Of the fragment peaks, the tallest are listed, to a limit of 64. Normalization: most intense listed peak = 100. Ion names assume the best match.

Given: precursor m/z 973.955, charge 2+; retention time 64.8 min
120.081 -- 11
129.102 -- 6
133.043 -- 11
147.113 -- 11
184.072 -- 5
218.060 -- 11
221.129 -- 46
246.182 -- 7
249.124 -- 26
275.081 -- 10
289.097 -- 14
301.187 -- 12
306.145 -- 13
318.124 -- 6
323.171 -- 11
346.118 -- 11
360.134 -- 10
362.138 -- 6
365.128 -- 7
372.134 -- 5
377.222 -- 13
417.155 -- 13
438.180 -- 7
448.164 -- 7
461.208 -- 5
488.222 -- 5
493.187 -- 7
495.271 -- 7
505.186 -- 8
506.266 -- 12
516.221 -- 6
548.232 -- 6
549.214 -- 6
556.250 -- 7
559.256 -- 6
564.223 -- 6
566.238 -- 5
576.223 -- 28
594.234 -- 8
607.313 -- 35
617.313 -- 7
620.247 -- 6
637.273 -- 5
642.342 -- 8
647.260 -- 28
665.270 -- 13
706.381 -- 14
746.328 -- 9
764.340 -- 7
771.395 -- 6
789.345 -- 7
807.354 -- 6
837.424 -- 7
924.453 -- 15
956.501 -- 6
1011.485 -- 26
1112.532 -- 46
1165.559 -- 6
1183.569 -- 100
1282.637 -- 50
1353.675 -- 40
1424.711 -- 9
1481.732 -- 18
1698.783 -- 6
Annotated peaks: 147.11 [y1] | 246.18 [y2] | 377.22 [y3] | 506.27 [y4] | 607.31 [y5] | 706.38 [y6] | 837.42 [y7] | 924.45 [y8] | 1011.49 [y9] | 1112.53 [y10] | 1183.57 [y11] | 1282.64 [y12] | 1353.68 [y13] | 1424.71 [y14] | 1481.73 [y15] | 1698.78 [y17] | 249.12 [b2] | 306.15 [b3] | 594.23 [b6] | 665.27 [b7] | 764.34 [b8] | 129.10 [y1-H2O] | 1165.56 [y11-H2O] | 448.16 [b4-H2O] | 505.19 [b5-H2O] | 576.22 [b6-H2O] | 647.26 [b7-H2O] | 746.33 [b8-H2O] | 221.13 [a2] | 566.24 [a6] | 637.27 [a7] | 218.06 [internal GC[+57.0215]] | 275.08 [internal GC[+57.0215]G] | 289.10 [internal C[+57.0215]GA] | 346.12 [internal GC[+57.0215]GA] | 360.13 [internal C[+57.0215]GAA] | 362.14 [internal TEM] | 365.13 [internal FGC[+57.0215]] | 461.21 [internal MVTE] | 120.08 [imm. F] | 133.04 [imm. C(cam)]
Suggested sequence: TFGC[+57.0215]GAAVATSSMVTEMVK [very high, 99%]
Modifications: carbamidomethylation on C4; Molecular formula: C81H135N21O28S3; Theoretical neutral mass: 1945.8948 Da; Intensity explained: 82%; Bonds covered: 17 of 18; Precursor neutral mass: 1945.895 Da

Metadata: Proteolysis was carried out with trypsin. Peptides were fragmented with HCD and the spectra were recorded on Orbitrap Exploris 480.